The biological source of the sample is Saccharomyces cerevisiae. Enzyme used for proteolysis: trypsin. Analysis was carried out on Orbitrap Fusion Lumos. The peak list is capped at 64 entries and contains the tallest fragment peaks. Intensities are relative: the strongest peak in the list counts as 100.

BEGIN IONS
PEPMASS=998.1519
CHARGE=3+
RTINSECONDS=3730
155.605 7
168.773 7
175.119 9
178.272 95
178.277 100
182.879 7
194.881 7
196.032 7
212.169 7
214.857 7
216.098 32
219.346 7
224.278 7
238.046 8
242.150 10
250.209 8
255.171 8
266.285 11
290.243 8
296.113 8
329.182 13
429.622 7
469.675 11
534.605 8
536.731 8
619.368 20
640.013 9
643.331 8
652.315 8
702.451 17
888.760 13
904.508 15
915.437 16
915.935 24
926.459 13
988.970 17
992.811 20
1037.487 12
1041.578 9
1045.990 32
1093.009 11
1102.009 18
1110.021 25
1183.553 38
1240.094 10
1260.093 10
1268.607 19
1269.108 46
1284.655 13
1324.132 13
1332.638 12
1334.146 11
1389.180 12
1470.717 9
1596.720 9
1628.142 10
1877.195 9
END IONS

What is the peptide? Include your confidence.
SQLQGLFQNFGNTSGEGDAHSDSTLLLR
P(correct): 0.99
Alternative assignments: none

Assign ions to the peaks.
175.119	y1
702.451	y6
904.508	y8
1041.578	y9
1284.655	y12
1470.717	y14
915.437	y18^2
988.970	y19^2
1045.990	y20^2
1110.021	y21^2
1183.553	y22^2
1240.094	y23^2
1268.607	y24^2
1332.638	y25^2
888.760	y25^3
1389.180	y26^2
926.459	y26^3
216.098	b2
329.182	b3
1037.487	y20-NH3^2
1260.093	y24-NH3^2
1324.132	y25-NH3^2
915.935	y18^2+i
1269.108	y24^2+i